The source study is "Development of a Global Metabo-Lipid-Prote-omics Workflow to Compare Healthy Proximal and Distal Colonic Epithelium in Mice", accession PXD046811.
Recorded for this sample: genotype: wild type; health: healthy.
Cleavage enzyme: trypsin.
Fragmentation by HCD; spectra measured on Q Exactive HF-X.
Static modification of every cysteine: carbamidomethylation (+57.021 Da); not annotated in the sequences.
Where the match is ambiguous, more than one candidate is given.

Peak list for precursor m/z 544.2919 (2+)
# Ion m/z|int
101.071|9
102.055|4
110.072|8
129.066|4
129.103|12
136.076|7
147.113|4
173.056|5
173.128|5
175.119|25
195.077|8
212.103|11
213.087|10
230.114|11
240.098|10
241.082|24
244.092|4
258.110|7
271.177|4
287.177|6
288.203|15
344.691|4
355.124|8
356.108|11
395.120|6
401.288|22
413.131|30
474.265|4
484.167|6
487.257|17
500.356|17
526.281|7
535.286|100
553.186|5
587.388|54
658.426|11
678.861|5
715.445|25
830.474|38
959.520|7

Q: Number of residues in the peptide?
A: It has 9 residues.

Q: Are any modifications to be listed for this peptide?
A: No, none.

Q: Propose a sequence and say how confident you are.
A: {"QEKIEGDLR": 0.99}

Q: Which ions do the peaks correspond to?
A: [(535.286, "prec-H2O²⁺"), (830.474, "y7"), (175.119, "y1"), (241.082, "b2-NH3"), (288.203, "y2"), (230.114, "a2"), (240.098, "b2-H2O"), (101.071, "a1"), (959.520, "y8"), (258.110, "b2"), (173.056, "internal-GD"), (271.177, "y2-NH3"), (102.055, "E immonium")]